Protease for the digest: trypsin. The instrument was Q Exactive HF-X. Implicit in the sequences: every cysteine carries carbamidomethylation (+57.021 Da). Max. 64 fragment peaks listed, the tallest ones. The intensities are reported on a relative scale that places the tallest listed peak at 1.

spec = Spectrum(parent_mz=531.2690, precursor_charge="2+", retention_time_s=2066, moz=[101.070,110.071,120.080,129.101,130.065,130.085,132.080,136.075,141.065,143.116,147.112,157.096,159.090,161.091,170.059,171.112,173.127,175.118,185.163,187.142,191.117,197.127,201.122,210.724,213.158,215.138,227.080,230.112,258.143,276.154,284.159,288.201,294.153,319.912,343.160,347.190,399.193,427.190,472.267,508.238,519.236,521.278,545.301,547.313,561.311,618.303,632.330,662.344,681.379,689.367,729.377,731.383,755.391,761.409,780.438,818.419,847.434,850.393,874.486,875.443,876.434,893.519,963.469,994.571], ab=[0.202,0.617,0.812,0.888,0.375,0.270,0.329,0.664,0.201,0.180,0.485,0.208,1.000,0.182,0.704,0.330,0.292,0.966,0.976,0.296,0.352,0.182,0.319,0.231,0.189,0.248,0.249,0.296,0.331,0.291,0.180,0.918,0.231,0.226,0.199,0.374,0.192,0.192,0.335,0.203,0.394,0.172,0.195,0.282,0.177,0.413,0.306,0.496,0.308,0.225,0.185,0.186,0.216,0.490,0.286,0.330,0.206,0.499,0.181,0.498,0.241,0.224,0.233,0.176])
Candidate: WGSIVGDAEK
Probability correct: 99%
Mods: none; Formula: C47H72N12O16; Calculated mass: 1060.5189 Da; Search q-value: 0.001; Cleavage: one end was not made by the enzyme; Order not fixed by the main ion series: G6-D7
Labelled peaks: 129.101 (y1-H2O+); 130.085 (y1-NH3+); 147.112 (y1+); 159.090 (immonium W); 258.143 (y2-H2O+); 276.154 (y2+); 343.160 (int. VGDA); 347.190 (y3+); 519.236 (y5+); 618.303 (y6+); 731.383 (y7+); 818.419 (y8+); 875.443 (y9+)